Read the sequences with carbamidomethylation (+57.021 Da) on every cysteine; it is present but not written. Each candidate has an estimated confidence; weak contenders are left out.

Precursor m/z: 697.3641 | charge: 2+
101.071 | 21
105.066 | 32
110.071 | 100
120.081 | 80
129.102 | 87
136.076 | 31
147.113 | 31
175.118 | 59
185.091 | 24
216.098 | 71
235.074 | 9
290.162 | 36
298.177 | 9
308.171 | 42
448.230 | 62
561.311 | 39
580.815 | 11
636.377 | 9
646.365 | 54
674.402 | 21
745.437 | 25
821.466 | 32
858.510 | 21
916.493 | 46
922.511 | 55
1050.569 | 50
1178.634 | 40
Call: SQQQTFIISWR (confidence 99%)
Error: -1.0 ppm
Share of listed intensity explained: 49%
From protein: Poly(3-hydroxyalkanoate) polymerase 1 (phaA, Q88D25)
Protein positions: 246-256
Organism: Pseudomonas putida
Precursor neutral mass: 1392.714 Da
Order not shown by the fragments: S1-Q2, S9-W10
Identified fragments: 101.071 -> immonium Q, 120.081 -> immonium F, 175.118 -> y1, 216.098 -> b2, 448.230 -> y3, 561.311 -> y4, 580.815 -> y9-H2O^2, 674.402 -> y5, 821.466 -> y6, 922.511 -> y7, 1050.569 -> y8, 1178.634 -> y9

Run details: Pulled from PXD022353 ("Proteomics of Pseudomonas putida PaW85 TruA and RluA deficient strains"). The sample material stems from Pseudomonas putida KT2440. Experimental condition: strain: PaW85 (KT2440 isogenic); material: whole cells; genotype: truA deletion; medium: M9 glucose + casamino acids; time: mid-log phase. Proteolysis was carried out with trypsin. The instrument used was LTQ Orbitrap XL.